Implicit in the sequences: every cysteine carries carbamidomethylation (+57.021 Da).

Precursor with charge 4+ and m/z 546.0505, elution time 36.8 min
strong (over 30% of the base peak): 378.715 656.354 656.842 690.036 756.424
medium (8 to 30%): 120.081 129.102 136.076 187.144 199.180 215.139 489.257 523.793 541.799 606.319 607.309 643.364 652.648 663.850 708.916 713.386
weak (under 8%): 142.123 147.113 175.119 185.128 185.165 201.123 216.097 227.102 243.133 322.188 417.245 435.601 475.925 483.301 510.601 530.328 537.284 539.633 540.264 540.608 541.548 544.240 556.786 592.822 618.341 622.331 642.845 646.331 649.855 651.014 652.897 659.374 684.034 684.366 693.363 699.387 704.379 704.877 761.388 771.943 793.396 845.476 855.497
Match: ITNYFHKTLAHVPEIIER
ID confidence: 99%
Other candidates: none found
Modified residues: none
Molecular formula: C101H157N27O27
Precursor mass error: -0.6 ppm
Bonds covered: 11 of 17
Observed mass: 2180.173 Da
Residues whose order the peaks leave open: H6-H11, I16-E17
Peak identities:
175.119 y1
417.245 y3
530.328 y4
659.374 y5
756.424 y6
378.715 y6 2+
855.497 y7
771.943 y13 2+
845.476 y14 2+
618.341 y15 3+
656.354 y16 3+
690.036 y17 3+
215.139 b2
663.850 b11 2+
713.386 b12 2+
475.925 b12 3+
704.379 b12-H2O 2+
704.877 b12-NH3 2+
187.144 a2
541.548 precursor-H2O 4+
541.799 precursor-NH3 4+
185.128 LA internal
216.097 TN internal
227.102 PE internal
243.133 EI internal
322.188 LAH internal
120.081 imm(F)
136.076 imm(Y)

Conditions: Fragment ions were generated by HCD. Source: synthetic peptides.